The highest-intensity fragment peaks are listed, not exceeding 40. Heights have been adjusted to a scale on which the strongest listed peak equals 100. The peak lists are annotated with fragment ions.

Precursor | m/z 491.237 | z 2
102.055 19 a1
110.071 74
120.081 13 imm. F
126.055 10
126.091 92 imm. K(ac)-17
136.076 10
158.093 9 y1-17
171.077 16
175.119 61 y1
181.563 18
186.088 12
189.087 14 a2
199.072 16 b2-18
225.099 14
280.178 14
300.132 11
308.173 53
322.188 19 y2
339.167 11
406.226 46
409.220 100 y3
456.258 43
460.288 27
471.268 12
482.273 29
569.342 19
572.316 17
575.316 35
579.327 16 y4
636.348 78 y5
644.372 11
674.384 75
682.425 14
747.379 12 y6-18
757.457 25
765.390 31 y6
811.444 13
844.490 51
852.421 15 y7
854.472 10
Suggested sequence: ESEGK[Acetyl]SFR (99%)
Molecular formula: C41H64N12O16; Calculated mass: 980.4563 Da; Protein: Probable ATP-dependent RNA helicase DHR2 (DHR2, P36009); Location: 415-422; Species: Saccharomyces cerevisiae; Order taken from the database: none

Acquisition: The sample was obtained from Saccharomyces cerevisiae. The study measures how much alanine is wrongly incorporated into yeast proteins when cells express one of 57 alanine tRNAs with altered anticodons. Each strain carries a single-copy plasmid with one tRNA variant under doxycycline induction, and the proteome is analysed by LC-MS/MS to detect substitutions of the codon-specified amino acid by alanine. Sample conditions: material: cells; medium: medium lacking leucine and uracil. Protease used: trypsin. Measured on Orbitrap Eclipse (HCD).